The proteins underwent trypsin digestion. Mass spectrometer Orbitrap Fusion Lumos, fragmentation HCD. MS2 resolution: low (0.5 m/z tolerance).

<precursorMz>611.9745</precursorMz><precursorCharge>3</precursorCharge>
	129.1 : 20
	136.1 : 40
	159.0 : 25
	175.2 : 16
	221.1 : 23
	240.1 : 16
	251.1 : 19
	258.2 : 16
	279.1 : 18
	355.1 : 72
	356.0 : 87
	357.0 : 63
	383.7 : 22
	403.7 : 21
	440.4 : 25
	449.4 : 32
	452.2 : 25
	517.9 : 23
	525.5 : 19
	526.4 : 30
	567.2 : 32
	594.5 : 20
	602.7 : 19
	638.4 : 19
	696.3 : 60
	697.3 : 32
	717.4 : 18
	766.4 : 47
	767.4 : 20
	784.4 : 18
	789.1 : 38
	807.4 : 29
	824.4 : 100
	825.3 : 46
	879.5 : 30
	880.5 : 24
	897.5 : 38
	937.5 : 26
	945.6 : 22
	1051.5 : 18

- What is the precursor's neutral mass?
  Using (m/z − 1.00728) × 3, the mass is 1832.902 Da.

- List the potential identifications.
  EQERLQLLQEDYNR
Estimated probability: 99%

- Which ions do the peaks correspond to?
  175.2 is y1 | 452.2 is y3 | 567.2 is y4 | 696.3 is y5 | 824.4 is y6 | 937.5 is y7 | 789.1 is y12^2 | 258.2 is b2 | 784.4 is b6 | 897.5 is b7 | 449.4 is b7^2 | 807.4 is y6-17 | 240.1 is b2-18 | 766.4 is b6-18 | 879.5 is b7-18 | 440.4 is b7-18^2 | 136.1 is immonium Y | 697.3 is y5+i | 825.3 is y6+i